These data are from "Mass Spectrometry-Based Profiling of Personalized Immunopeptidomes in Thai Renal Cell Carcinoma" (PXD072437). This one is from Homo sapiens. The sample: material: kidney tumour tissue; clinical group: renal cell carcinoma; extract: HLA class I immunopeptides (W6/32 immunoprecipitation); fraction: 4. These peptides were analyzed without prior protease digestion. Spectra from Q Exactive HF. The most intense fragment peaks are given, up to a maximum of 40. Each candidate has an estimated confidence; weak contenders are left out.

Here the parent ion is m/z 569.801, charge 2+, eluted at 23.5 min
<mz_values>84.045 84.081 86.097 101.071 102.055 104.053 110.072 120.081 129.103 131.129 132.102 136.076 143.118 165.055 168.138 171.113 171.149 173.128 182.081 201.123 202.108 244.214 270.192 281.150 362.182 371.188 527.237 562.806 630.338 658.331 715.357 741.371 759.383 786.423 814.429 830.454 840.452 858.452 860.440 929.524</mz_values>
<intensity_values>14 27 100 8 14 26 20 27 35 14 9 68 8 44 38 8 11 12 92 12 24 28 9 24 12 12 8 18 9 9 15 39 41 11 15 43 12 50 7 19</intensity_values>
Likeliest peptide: EQRMITVVY
Confidence in the match: high, 99%
Modifications: none; Formula: C50H83N13O15S; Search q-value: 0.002; From protein: 1-phosphatidylinositol 4,5-bisphosphate phosphodiesterase beta-1 (PLCB1, Q9NQ66); Position in protein: 99-107; Protein's organism: Homo sapiens; Observed mass: 1137.587 Da; Order not fixed by the main ion series: E1-I5
Identified fragments: 182.081 y1 +Y, 281.150 y2 +V, 658.331 b5, 759.383 b6 +T, 858.452 b7 +V, 527.237 b4-H2O, 741.371 b6-H2O, 371.188 b6-H2O^2, 102.055 a1, 630.338 a5, 830.454 a7, 173.128 internal TV-CO, 201.123 internal TV, 84.045 imm(E-H2O), 86.097 imm(L/I), 101.071 imm(Q), 104.053 imm(M), 136.076 imm(Y)